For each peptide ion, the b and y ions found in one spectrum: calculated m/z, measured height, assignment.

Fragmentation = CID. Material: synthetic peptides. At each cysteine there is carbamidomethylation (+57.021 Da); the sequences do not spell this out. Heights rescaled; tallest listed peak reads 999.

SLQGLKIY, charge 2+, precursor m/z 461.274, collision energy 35
182.081 679 y1
201.123 200 b2
295.165 220 y2
314.195 50 b6 2+
329.182 140 b3
361.216 480 y6 2+
370.737 80 b7 2+
386.203 40 b4
417.758 40 y7 2+
423.260 190 y3
499.287 140 b5
536.344 60 y4
593.366 569 y5
627.382 190 b6
721.424 440 y6
740.466 999 b7

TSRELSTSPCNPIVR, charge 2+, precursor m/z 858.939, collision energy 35
345.188 166 b3
474.231 166 b4
480.243 111 b9 2+
484.324 555 y4
565.785 55 y10 2+
587.315 166 b5
598.367 222 y5
617.280 55 b11 2+
665.806 111 b12 2+
674.347 166 b6
686.848 111 y12 2+
722.348 111 b13 2+
758.398 278 y6
764.899 389 y13 2+
771.883 111 b14 2+
775.394 222 b7
808.415 333 y14 2+
862.427 55 b8
942.483 943 y8
1043.530 500 y9
1119.510 166 b10
1130.562 999 y10
1233.553 721 b11
1243.646 611 y11
1372.689 444 y12
1443.690 166 b13
1542.758 666 b14

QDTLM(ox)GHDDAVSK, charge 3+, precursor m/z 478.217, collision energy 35
147.113 15 y1
234.145 76 y2
244.093 30 b2
333.213 30 y3
345.140 15 b3
386.185 121 y7 2+
400.174 15 b7 2+
404.250 91 y4
414.696 984 y8 2+
458.225 61 b4
488.214 999 y9 2+
515.201 15 b9 2+
519.277 61 y5
544.756 197 y10 2+
595.280 242 y11 2+
600.253 15 b11 2+
634.304 257 y6
643.770 76 b12 2+
652.793 121 y12 2+
771.363 15 y7
828.385 30 y8

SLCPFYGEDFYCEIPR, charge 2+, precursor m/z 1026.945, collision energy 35
361.154 40 b3
385.256 40 y3
514.298 30 y4
605.275 30 b5
674.329 130 y5
724.811 20 y11 2+
768.339 150 b6
798.345 20 y12 2+
825.360 20 b7
837.392 110 y6
846.872 939 y13 2+
926.887 999 y14 2+
954.403 50 b8
983.429 20 y15 2+
984.461 90 y7
1069.430 30 b9
1099.488 120 y8
1216.498 40 b10
1228.530 60 y9
1285.552 480 y10
1379.561 60 b11
1448.615 140 y11
1539.592 20 b12
1595.683 20 y12
1668.635 40 b13
1692.736 330 y13
1781.719 120 b14

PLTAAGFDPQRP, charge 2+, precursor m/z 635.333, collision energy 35
211.144 60 b2
272.172 50 y2
312.192 90 b3
383.229 90 b4
400.230 70 y3
408.704 20 y7 2+
444.222 30 y8 2+
454.266 190 b5
497.283 709 y4
511.287 100 b6
530.265 70 y10 2+
577.801 999 b11 2+
586.807 130 y11 2+
612.310 270 y5
658.356 50 b7
759.378 150 y6
773.383 529 b8
816.400 519 y7
870.436 60 b9
887.437 200 y8
958.474 150 y9
998.494 30 b10
1059.522 220 y10
1154.595 20 b11

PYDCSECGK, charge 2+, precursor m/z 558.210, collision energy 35
204.134 30 y2
261.123 150 b2
364.165 110 y3
376.150 140 b3
428.152 50 y7 2+
493.208 50 y4
509.684 60 y8 2+
536.181 130 b4
580.240 100 y5
623.213 20 b5
740.270 230 y6
752.256 50 b6
855.297 999 y7
912.286 20 b7
969.308 10 b8
1018.360 250 y8

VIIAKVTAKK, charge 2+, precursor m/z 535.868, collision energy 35
213.160 280 b2
275.208 30 y2
326.244 130 b3
337.732 50 y6 2+
346.245 30 y3
373.250 40 y7 2+
397.281 80 b4
398.768 30 b8 2+
429.792 999 y8 2+
447.293 110 y4
462.816 30 b9 2+
486.334 250 y9 2+
525.376 40 b5
546.361 210 y5
624.444 120 b6
674.456 260 y6
725.492 70 b7
745.493 490 y7
796.529 150 b8
858.577 689 y8
924.624 230 b9

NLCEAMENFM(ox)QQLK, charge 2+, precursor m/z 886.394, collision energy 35
388.165 266 b3
516.314 200 y4
517.208 133 b4
588.245 266 b5
663.349 533 y5
719.285 333 b6
772.831 733 y12 2+
810.418 333 y6
829.373 133 y13 2+
848.328 400 b7
924.461 999 y7
962.371 133 b8
1053.503 866 y8
1109.439 266 b9
1184.544 533 y9
1255.581 466 y10
1256.474 400 b10
1384.533 466 b11
1512.592 266 b12
1544.654 133 y12
1625.676 400 b13

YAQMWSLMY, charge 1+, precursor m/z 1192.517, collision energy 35
363.166 20 b3
494.207 30 b4
680.286 150 b5
699.317 70 y5
767.318 100 b6
830.358 50 y6
880.402 430 b7
958.416 40 y7
1011.443 999 b8

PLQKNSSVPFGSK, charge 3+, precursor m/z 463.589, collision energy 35
147.113 20 y1
211.144 70 b2
234.145 10 y2
268.147 360 y5 2+
291.166 40 y3
317.682 20 y6 2+
334.690 40 b6 2+
339.203 80 b3
361.198 20 y7 2+
378.206 40 b7 2+
404.714 140 y8 2+
427.740 130 b8 2+
438.235 50 y4
467.298 20 b4
525.783 50 y10 2+
535.287 999 y5
581.341 310 b5
589.812 300 y11 2+
621.828 20 b12 2+
634.356 80 y6
646.354 240 y12 2+
668.373 20 b6
721.388 50 y7
755.405 50 b7
808.420 30 y8
854.473 140 b8
922.463 20 y9

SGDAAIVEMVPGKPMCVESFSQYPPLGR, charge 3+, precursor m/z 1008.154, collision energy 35
331.125 20 b4
402.162 30 b5
442.277 60 y4
459.246 10 y8 2+
515.246 60 b6
539.330 729 y5
576.296 10 y10 2+
614.314 80 b7
628.321 10 b13 2+
640.817 20 y11 2+
676.848 20 b14 2+
702.393 390 y6
742.368 30 b15 2+
743.357 80 b8
770.367 70 y13 2+
822.383 30 b16 2+
830.452 120 y7
835.887 40 y14 2+
871.917 50 b17 2+
874.398 160 b9
884.413 110 y15 2+
917.484 270 y8
936.439 90 b18 2+
948.461 70 y16 2+
973.466 589 b10
976.971 150 y17 2+
979.955 90 b19 2+
1025.498 829 y18 2+
1053.489 100 b20 2+
1064.552 80 y9
1070.519 50 b11
1075.032 250 y19 2+
1097.005 30 b21 2+
1127.540 40 b12
1140.552 140 y20 2+
1151.584 160 y10
1161.034 290 b22 2+
1205.074 100 y21 2+
1242.566 999 b23 2+
1254.608 310 y22 2+
1255.635 300 b13
1280.627 100 y11
1291.092 50 b24 2+
1311.150 50 y23 2+
1339.619 40 b25 2+
1346.668 30 y24 2+
1352.688 30 b14
1396.161 260 b26 2+
1424.671 80 b27 2+
1439.700 10 y26 2+
1483.728 30 b15
1539.726 20 y13
1742.827 20 b17
1767.819 20 y15
1871.870 20 b18

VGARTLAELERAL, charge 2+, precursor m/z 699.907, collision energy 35
359.240 184 y3
384.235 102 b4
399.727 20 b8 2+
401.227 82 y7 2+
456.269 41 b9 2+
457.769 41 y8 2+
485.283 82 b5
488.283 82 y4
520.790 41 b10 2+
586.343 143 y10 2+
598.841 999 b11 2+
601.367 489 y5
621.862 102 y11 2+
634.359 530 b12 2+
650.373 82 y12 2+
669.404 347 b7
730.409 143 y6
798.447 510 b8
801.446 245 y7
911.531 184 b9
914.531 163 y8
1015.578 265 y9
1040.573 367 b10

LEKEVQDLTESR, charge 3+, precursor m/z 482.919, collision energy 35
243.134 171 b2
246.624 49 y4 2+
262.151 195 y2
300.174 12 b5 2+
303.166 73 y5 2+
360.680 24 y6 2+
364.203 244 b6 2+
371.229 12 b3
391.194 329 y3
421.716 366 b7 2+
424.709 61 y7 2+
474.243 85 y8 2+
478.258 12 b8 2+
492.241 999 y4
500.271 24 b4
528.782 171 b9 2+
593.304 122 b10 2+
599.340 85 b5
602.812 695 y10 2+
605.325 146 y5
667.333 231 y11 2+
720.352 329 y6
727.398 85 b6
842.425 158 b7
955.509 49 b8

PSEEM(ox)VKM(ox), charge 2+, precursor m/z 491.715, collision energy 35
166.053 633 y1
185.092 178 b2
294.148 278 y2
314.135 155 b3
393.217 178 y3
399.672 78 y6 2+
443.177 178 b4
540.252 155 y4
590.213 122 b5
669.295 289 y5
689.281 289 b6
798.337 433 y6
817.376 999 b7
885.369 222 y7